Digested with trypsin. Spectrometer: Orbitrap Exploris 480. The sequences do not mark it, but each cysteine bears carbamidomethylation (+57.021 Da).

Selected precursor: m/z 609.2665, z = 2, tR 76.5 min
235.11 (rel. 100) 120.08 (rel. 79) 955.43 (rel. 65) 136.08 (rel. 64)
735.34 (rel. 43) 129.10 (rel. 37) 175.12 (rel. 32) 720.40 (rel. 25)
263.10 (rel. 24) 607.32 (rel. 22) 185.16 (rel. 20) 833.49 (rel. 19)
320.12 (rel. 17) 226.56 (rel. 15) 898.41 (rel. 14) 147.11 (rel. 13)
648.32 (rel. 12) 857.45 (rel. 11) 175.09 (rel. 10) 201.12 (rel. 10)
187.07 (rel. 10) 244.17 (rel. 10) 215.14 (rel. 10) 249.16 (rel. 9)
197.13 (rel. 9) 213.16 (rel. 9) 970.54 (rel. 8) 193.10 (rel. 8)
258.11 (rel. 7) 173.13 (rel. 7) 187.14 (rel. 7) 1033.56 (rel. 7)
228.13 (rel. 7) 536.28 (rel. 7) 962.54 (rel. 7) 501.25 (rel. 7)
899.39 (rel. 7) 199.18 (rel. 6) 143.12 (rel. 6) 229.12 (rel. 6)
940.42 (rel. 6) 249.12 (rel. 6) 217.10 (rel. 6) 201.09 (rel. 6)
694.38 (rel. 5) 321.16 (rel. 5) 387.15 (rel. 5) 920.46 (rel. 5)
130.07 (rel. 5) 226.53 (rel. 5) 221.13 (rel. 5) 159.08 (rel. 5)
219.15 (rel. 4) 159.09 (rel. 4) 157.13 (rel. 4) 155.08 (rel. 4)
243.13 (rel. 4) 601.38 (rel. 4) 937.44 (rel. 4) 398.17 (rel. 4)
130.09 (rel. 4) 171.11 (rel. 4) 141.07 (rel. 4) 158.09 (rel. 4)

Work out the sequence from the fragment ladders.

Neutral mass 1216.518 Da (precursor m/z 609.2665, 2+).

We read the y series from the C-terminus, starting from water plus a proton (19.018):
y1 175.12: +156.10 = R
y3 501.25: +326.13 = a mass that would fit Y + Y
y4 648.32: +147.07 = F
y5 735.34: +87.02 = S
y6 898.41: +163.07 = Y
y7 955.43: +57.02 = G
Subtract the last y ion from the whole peptide (MH+): 262.10 = maybe D + F, or M + M; order not shown

Here is the b series, read from the N-terminus and starting from a proton (1.007):
b2 263.10: +262.09 = maybe D + F, or M + M; order not shown
b3 320.12: +57.02 = G

These singly charged ions give only part of the sequence: {262.09}GYSF{326.13}R.

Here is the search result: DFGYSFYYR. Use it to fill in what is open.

Gap 262.09 -> DF (262.095)
Gap 326.13 -> YY (326.127)
The peptide's calculated mass is 1216.519 Da.

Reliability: high, 99%
Peak assignments:
120.08: immonium F
136.08: immonium Y
158.09: y1-NH3+
175.12: y1+
235.11: a2+
263.10: b2+
320.12: b3+
398.17: YSF internal
501.25: y3+
648.32: y4+
735.34: y5+
898.41: y6+
955.43: y7+